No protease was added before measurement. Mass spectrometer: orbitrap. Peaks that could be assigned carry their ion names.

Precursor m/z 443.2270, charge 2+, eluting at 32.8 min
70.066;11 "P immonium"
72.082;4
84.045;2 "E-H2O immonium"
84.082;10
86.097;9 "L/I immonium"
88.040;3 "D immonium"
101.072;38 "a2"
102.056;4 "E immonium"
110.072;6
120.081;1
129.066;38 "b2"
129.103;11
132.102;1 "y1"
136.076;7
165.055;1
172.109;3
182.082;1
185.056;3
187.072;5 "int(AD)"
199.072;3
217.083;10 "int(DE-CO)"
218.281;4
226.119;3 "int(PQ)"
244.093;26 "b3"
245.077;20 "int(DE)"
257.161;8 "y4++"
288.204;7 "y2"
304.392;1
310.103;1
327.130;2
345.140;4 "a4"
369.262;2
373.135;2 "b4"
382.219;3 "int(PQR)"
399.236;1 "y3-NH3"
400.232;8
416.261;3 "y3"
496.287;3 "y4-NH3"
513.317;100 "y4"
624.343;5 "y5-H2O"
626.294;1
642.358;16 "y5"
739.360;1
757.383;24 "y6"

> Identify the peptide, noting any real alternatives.
  GADEPQRL (99%)